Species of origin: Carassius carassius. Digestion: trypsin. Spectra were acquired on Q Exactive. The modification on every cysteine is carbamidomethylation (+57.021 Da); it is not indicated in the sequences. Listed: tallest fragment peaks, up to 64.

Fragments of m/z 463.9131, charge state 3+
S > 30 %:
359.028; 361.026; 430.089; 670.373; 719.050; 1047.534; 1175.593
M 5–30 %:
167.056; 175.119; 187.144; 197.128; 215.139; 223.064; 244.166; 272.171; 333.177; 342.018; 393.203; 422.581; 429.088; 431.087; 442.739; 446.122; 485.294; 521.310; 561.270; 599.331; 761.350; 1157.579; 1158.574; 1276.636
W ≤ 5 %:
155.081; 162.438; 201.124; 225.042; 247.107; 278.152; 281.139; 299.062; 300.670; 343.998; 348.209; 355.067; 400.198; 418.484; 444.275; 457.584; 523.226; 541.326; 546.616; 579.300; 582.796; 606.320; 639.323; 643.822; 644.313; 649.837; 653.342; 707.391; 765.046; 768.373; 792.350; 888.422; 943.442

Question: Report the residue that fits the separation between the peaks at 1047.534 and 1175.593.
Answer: A difference of 128.059 is observed; it matches glutamine (Q), residue mass 128.059.

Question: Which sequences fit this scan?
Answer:
  LTQYVDGQGRPR (prob. 99%)

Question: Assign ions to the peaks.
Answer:
175.119	y1
187.144	a2
197.128	b2-H2O
215.139	b2
272.171	y2
393.203	y7 2+
442.739	y8 2+
485.294	y4
579.300	y10-H2O 2+
653.342	y6-NH3
670.373	y6
768.373	y7-NH3
1047.534	y9
1157.579	y10-H2O
1158.574	y10-NH3
1175.593	y10
1276.636	y11